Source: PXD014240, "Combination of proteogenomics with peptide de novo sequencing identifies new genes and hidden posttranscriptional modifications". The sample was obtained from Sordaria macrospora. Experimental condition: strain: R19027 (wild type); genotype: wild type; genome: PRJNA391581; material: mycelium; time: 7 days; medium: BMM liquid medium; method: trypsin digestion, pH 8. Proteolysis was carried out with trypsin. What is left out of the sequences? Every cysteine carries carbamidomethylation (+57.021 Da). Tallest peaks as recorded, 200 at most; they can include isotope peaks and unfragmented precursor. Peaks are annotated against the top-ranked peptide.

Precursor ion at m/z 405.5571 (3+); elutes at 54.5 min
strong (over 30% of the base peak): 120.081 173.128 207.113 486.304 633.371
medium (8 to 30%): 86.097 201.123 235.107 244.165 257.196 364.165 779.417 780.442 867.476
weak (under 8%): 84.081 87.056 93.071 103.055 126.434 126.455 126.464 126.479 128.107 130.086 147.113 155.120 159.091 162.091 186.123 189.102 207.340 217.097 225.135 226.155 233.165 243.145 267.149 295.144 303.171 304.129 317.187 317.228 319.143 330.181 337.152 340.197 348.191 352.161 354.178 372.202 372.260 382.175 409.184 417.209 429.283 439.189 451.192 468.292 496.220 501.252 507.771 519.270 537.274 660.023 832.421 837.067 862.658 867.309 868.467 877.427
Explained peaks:
147.113  y1
244.165  y2
372.260  y3
429.283  y4
486.304  y5
633.371  y6
317.187  y6^2+
780.442  y7
867.476  y8
507.771  y9^2+
201.123  b2
348.191  b3
130.086  y1-NH3
226.155  y2-H2O
330.181  b3-H2O
417.209  b4-H2O
173.128  a2
186.123  internal GK
207.113  internal FS-CO
217.097  internal FS-H2O
235.107  internal FS
243.145  internal GGK
267.149  internal FF-CO
295.144  internal FF
340.197  internal GGKP
364.165  internal FSF-H2O
382.175  internal FSF
409.184  internal FFGG
84.081  Imm-K-NH3
86.097  Imm-L/I
120.081  Imm-F
Likeliest peptide: SLFSFFGGKPK [confident]
PTMs: none
Formula: C60H87N13O14
Theoretical neutral mass: 1213.6495 Da
Error: -0.1 ppm
Intensity explained: 86%
Residues whose order the peaks leave open: S1-L2